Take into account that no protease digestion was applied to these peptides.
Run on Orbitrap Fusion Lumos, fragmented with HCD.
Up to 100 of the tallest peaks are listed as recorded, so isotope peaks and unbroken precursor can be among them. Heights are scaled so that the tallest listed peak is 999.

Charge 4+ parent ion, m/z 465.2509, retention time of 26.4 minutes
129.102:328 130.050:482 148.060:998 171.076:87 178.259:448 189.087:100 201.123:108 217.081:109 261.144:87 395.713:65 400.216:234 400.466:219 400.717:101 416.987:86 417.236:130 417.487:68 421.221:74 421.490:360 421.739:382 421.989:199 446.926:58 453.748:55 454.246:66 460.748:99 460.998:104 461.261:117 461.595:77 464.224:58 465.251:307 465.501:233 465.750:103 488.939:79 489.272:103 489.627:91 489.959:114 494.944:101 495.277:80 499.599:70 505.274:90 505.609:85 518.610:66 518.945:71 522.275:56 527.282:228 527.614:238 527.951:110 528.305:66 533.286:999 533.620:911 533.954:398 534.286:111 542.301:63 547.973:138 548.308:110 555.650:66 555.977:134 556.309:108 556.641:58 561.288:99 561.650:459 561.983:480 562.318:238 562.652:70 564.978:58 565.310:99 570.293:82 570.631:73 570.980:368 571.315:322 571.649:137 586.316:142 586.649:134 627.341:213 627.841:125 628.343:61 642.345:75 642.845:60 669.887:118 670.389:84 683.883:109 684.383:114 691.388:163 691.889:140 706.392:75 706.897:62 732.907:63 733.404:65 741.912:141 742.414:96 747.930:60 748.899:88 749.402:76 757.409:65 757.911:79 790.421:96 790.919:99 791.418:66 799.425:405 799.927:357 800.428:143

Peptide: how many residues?
Residues: 15.

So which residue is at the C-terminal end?
Glutamate, symbol E.

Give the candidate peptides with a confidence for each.
1. TDKHFREKLQKADIE, probability 99%

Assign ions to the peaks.
* 533.286 = b13^3
* 148.060 = y1
* 533.620 = b13^3 13C
* 130.050 = y1-H2O
* 799.425 = b13^2
* 533.954 = b13^3 13C2
* 570.980 = b14^3
* 799.927 = b13^2 13C
* 571.315 = b14^3 13C
* 465.251 = precursor^4
* 400.216 = y7-NH3^2
* 465.501 = precursor^4 13C
* 800.428 = b13^2 13C2
* 586.316 = y14^3
* 741.912 = b12^2
* 547.973 = y13^3
* 571.649 = b14^3 13C2
* 586.649 = y14^3 13C
* 534.286 = b13^3 13C3
* 548.308 = y13^3 13C
* 217.081 = b2
* 460.998 = precursor-NH3^4
* 465.750 = precursor^4 13C2
* 400.717 = y7-NH3^2 13C
* 494.944 = b12^3
* 189.087 = a2
* 460.748 = precursor-H2O^4
* 790.919 = b13-H2O^2 13C
* 742.414 = b12^2 13C
* 790.421 = b13-H2O^2
* 505.274 = y12^3
* 748.899 = y12-NH3^2
* 261.144 = y2
* 505.609 = y12^3 13C
* 495.277 = b12^3 13C
* 757.911 = y12^2 13C
* 749.402 = y12-NH3^2 13C
* 706.392 = b11^2
* 642.345 = b10^2
* 791.418 = b13-H2O^2 13C2
* 733.404 = b12-NH3^2
* 757.409 = y12^2
* 732.907 = b12-H2O^2
* 706.897 = b11^2 13C
* 642.845 = b10^2 13C

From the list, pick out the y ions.
y1, y2, y12, y13 and y14.

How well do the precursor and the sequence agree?
Taking 465.2509 as the calculated m/z, the error equals 0.0 ppm.